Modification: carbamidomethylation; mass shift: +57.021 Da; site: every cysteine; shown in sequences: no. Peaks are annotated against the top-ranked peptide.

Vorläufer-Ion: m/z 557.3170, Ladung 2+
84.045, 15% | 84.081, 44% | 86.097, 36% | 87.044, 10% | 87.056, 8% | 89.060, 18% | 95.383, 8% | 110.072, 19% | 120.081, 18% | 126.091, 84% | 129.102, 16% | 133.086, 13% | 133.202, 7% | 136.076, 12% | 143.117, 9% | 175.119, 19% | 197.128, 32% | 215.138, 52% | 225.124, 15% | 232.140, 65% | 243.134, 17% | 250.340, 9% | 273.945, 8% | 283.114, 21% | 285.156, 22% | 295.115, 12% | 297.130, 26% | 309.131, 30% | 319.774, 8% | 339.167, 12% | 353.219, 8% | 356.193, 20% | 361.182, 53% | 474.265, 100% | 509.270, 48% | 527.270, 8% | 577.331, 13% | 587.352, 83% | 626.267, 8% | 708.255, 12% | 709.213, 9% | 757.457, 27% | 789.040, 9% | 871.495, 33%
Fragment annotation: 175.12 [y1 +R] | 232.14 [y2 +G] | 361.18 [y3 +E] | 474.27 [y4 +L] | 587.35 [y5 +I] | 757.46 [y6 +K[Acetyl]] | 871.50 [y7 +N] | 243.13 [b2 +EL] | 225.12 [b2-H2O] | 339.17 [b3-H2O] | 509.27 [b4-H2O] | 215.14 [a2] | 285.16 [internal-NK[Acetyl]] | 84.05 [immonium E-H2O] | 86.10 [immonium L/I] | 87.06 [immonium N] | 126.09 [immonium K(ac)-NH3] | 143.12 [immonium K(ac)]
Leading candidate: ELNK[Acetyl]ILEGR (99%)
Theoretical neutral mass: 1112.6190 Da
Share of listed intensity explained: 64%
Bonds covered: 7 of 8
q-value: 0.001
Order not fixed by the main ion series: E1-L2

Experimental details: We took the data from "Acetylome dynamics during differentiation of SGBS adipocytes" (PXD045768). Biological source: Homo sapiens. Experimental condition: strain: SGBS; material: differentiating adipocytes (cells); treatment: adipogenic differentiation; extract: acetyl-lysine immunoaffinity enriched peptides. The enzyme used for digestion was trypsin. Spectrometer: Q Exactive HF.